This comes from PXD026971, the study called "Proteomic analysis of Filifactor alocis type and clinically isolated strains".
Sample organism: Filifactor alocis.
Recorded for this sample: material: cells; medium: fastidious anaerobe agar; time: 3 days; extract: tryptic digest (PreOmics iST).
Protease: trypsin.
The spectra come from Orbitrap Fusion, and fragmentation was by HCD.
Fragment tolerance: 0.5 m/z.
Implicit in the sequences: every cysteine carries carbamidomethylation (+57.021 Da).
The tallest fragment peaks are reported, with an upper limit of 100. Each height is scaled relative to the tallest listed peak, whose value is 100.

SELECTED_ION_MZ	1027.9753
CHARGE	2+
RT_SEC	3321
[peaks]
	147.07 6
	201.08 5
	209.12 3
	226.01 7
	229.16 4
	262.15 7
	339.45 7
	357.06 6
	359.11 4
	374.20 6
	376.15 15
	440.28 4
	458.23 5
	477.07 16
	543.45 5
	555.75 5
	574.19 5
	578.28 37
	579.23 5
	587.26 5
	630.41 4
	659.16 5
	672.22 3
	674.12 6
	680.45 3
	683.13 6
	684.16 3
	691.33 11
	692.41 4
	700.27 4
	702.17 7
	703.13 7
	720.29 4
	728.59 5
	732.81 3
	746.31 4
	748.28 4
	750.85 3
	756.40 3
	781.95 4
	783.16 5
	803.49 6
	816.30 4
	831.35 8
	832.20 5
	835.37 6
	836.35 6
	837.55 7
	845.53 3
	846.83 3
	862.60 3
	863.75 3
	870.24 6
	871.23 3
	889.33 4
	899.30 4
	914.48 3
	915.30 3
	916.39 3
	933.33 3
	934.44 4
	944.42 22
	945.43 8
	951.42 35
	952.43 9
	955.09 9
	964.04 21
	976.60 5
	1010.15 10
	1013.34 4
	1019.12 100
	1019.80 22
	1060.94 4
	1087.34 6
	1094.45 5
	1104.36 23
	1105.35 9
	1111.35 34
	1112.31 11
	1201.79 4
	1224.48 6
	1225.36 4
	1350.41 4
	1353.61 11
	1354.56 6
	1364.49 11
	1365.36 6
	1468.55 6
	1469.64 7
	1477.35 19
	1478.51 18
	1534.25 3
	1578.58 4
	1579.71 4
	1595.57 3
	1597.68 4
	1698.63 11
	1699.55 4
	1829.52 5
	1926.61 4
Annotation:
147.07: y1+
262.15: y2+
376.15: y3+
477.07: y4+
578.28: y5+
691.33: y6+
951.42: y8+
1111.35: y9+
1224.48: y10+
1353.61: y11+
1468.55: y12+
1597.68: y13+
1698.63: y14+
964.04: y16++
226.01: b2+
357.06: b3+
458.23: b4+
587.26: b5+
702.17: b6+
831.35: b7+
944.42: b8+
1104.36: b9+
1364.49: b11+
1578.58: b13+
359.11: y3-NH3+
836.35: y7-H2O+
933.33: y8-H2O+
934.44: y8-NH3+
1094.45: y9-NH3+
209.12: b2-NH3+
440.28: b4-H2O+
1087.34: b9-NH3+
916.39: a8+
955.09: b16++ or y16-H2O++
1019.12: prec-H2O++
1019.80: prec-NH3++
579.23: y5+ iso1
692.41: y6+ iso1
832.20: b7+ iso1
945.43: b8+ iso1
952.43: y8+ iso1
1105.35: b9+ iso1
1112.31: y9+ iso1
1225.36: y10+ iso1
1354.56: y11+ iso1
1365.36: b11+ iso1
1469.64: y12+ iso1
1699.55: y14+ iso1
Candidate sequences:
  KPMTEDEICPYITTNDK - near certain
Theoretical neutral mass: 2053.9336 Da
Precursor mass error: +1.2 ppm
Explained intensity: 69%
Protein: Copper amine oxidase domain protein (HMPREF0389_01545, D6GTV6)
Taxon: Filifactor alocis
Measured neutral mass: 2053.936 Da
Order taken from the database: P10-Y11